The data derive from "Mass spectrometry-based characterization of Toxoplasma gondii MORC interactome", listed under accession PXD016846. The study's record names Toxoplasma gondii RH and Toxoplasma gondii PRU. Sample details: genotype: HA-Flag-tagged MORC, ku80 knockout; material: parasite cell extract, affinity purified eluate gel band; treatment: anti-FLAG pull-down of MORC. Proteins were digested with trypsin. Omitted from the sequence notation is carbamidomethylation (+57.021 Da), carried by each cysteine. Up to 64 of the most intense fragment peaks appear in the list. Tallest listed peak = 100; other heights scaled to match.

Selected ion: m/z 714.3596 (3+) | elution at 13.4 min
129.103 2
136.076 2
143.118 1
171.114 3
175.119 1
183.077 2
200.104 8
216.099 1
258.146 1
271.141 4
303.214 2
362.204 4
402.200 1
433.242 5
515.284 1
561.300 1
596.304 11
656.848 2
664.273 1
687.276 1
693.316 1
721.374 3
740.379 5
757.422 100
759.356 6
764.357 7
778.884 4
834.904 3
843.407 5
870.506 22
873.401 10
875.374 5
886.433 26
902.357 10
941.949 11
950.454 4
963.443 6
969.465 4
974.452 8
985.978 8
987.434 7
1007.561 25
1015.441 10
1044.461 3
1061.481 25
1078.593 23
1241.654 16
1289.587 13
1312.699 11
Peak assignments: [(175.119, "y1 +R"), (303.214, "y2 +K"), (561.300, "y4 +EE"), (757.422, "y6 +PV"), (870.506, "y7 +I"), (1007.561, "y8 +H"), (1078.593, "y9 +A"), (1241.654, "y10 +Y"), (1312.699, "y11 +A"), (656.848, "y11++"), (721.374, "y12++ +E"), (778.884, "y13++ +D"), (886.433, "y15++ +SQ"), (950.454, "y16++ +Q"), (985.978, "y17++ +A"), (171.114, "b2 +VA"), (740.379, "y6-NH3"), (941.949, "y16-NH3++"), (143.118, "a2"), (200.104, "int(AQ)"), (216.099, "int(QS)"), (258.146, "int(EK)"), (271.141, "int(AAQ)"), (136.076, "immonium Y")]
Rank 1: VAAQSQDEAYAHIPVEEKR
P(correct): 99%
Mods: none
Precursor mass error: +1.0 ppm
Explained intensity: 65%
Protein match: DnaK family protein (BN1205_070540, B9QLT2)
Position in protein: 700-718
Protein's organism: Toxoplasma gondii
Precursor neutral mass: 2140.057 Da
Order taken from the database: V1-A2, S5-Q6, P14-V15